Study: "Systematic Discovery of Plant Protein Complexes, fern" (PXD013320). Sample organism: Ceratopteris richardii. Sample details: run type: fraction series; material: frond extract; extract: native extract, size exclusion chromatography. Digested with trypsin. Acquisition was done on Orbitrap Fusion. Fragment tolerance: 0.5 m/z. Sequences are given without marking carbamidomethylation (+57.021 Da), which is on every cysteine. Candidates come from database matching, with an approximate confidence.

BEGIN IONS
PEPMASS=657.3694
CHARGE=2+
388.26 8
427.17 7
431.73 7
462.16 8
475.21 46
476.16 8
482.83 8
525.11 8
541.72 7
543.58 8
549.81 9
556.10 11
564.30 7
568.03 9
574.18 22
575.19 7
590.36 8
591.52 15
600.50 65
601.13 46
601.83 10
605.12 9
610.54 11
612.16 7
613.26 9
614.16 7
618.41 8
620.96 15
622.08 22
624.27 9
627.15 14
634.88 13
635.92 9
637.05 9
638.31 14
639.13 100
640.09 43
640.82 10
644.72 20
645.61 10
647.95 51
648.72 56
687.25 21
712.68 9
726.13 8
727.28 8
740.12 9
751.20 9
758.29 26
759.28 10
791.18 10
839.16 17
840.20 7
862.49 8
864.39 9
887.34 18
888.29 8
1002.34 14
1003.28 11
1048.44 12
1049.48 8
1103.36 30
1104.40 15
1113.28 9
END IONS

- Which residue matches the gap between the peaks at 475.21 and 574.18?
  Spacing 98.97 -> valine (V), residue mass 99.07.

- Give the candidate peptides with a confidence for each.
  LPTDEALVSQLK, 0.99

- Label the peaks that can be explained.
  [(427.17, "b4"), (475.21, "y4"), (476.16, "y4 isotope"), (556.10, "b5"), (574.18, "y5"), (575.19, "y5 isotope"), (600.50, "y11++"), (627.15, "b6"), (647.95, "p-H2O++"), (687.25, "y6"), (740.12, "b7"), (758.29, "y7"), (759.28, "y7 isotope"), (839.16, "b8"), (840.20, "b8 isotope"), (887.34, "y8"), (888.29, "y8 isotope"), (1002.34, "y9"), (1003.28, "y9 isotope"), (1103.36, "y10"), (1104.40, "y10 isotope")]

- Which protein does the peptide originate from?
  Eukaryotic translation initiation factor 5A (KP509_38G017900, A0A8T2Q2R2), residues 117 to 128.

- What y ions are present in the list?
  y4, y5, y6, y7, y8, y9, y10 and y11.

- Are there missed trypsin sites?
  There are none.